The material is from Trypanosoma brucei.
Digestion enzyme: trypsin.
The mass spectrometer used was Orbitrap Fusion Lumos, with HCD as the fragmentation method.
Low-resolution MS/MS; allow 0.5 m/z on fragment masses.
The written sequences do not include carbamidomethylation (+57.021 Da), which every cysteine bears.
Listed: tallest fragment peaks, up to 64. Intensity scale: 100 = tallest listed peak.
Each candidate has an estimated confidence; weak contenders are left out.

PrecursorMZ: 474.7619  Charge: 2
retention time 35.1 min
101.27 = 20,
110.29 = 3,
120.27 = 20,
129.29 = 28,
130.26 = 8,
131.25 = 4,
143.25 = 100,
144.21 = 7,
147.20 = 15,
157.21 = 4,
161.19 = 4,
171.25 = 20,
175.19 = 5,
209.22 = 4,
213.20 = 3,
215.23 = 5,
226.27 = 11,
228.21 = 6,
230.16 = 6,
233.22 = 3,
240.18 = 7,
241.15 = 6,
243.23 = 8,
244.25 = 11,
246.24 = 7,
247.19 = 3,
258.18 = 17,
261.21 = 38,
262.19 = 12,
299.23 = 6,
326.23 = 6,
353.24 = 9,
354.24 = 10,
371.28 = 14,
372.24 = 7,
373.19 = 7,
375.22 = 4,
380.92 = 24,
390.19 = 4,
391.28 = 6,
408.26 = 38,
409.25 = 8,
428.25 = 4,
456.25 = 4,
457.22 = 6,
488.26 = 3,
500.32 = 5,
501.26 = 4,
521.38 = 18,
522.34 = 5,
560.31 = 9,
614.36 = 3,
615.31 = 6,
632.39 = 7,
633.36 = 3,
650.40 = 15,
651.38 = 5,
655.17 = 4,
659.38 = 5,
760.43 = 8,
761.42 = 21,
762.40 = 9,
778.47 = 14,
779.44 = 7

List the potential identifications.
AVQEIFNK
Estimated confidence: almost certain

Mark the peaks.
143.25 -> a2 | 408.26 -> y3 | 261.21 -> y2 | 380.92 -> y6-18^2 | 761.42 -> y6-17 | 171.25 -> b2 | 120.27 -> immonium F | 521.38 -> y4 | 147.20 -> y1 | 650.40 -> y5 | 778.47 -> y6 | 244.25 -> y2-17 | 762.40 -> y6-17 M+1 | 243.23 -> y2-18 | 760.43 -> y6-18 | 409.25 -> y3 M+1 | 779.44 -> y6 M+1 | 632.39 -> y5-18 | 391.28 -> y3-17 | 299.23 -> b3 | 522.34 -> y4 M+1 | 651.38 -> y5 M+1 | 428.25 -> b4

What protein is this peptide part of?
Prokaryotic-type class I peptide chain release factors domain-containing protein (Tb10.70.7440, Q38CG3), residues 74 to 81.

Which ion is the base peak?
The peak at m/z 143.25 is assigned to a2, which represents the first 2 residues (AV), charge 1+, minus CO.